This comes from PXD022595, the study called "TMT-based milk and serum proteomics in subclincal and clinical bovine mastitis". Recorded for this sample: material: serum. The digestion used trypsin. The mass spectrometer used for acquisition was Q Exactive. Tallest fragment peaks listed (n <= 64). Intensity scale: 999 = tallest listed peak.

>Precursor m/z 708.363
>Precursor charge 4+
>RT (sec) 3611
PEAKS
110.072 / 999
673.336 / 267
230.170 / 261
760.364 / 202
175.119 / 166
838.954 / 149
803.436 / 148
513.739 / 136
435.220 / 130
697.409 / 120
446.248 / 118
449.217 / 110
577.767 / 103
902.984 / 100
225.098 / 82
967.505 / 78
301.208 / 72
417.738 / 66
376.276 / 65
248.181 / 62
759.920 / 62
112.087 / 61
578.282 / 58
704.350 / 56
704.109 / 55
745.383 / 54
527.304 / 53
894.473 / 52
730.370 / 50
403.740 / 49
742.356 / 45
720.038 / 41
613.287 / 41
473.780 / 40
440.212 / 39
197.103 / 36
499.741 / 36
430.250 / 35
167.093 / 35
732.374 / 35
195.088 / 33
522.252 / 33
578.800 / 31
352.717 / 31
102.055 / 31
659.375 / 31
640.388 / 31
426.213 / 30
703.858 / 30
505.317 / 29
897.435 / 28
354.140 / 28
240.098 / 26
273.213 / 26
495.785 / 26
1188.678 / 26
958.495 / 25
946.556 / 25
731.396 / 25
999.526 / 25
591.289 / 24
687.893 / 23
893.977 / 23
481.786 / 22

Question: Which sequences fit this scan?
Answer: (+229.16)-AEAGDSHEQASGSSVLELEK(+229.16)GDR (confidence 0.99)

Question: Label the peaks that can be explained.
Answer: 110.072 [imm(H)]; 673.336 [b5]; 230.170 [whole tag]; 760.364 [b6]; 175.119 [y1]; 838.954 [y14++]; 803.436 [y13++]; 513.739 [b8++]; 449.217 [b7++]; 577.767 [b9++]; 902.984 [y15++]; 225.098 [int(SH)]; 967.505 [y16++]; 301.208 [b1]; 759.920 [y12++]; 112.087 [imm(R-NH3)]; 704.109 [prec-NH3++++]; 894.473 [y15-NH3++]; 742.356 [b6-H2O]; 720.038 [y18+++]; 613.287 [b10++]; 473.780 [y6++]; 440.212 [b7-H2O++]; 197.103 [int(SH-CO)]; 430.250 [b2]; 732.374 [a6]; 352.717 [y4++]; 102.055 [imm(E)]; 703.858 [prec-H2O++++]; 897.435 [b7]; 354.140 [int(SHE)]; 273.213 [a1]; 1188.678 [y8]; 958.495 [y16-H2O++]; 946.556 [y6]; 687.893 [y10++]; 893.977 [y15-H2O++]

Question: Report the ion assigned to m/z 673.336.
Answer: The ion b5 gives the peak at m/z 673.336; it corresponds to the first 5 residues (AEAGD), charge 1+.

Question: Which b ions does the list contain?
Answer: b1, b2, b5, b6, b7, b8, b9 and b10.

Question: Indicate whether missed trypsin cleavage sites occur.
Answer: The sequence shows 1: after K20.

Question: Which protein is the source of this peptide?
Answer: Protein HP-25 homolog 1 (Q2KIX7), residues 161 to 183 (not unique: other genes encoding it, 1).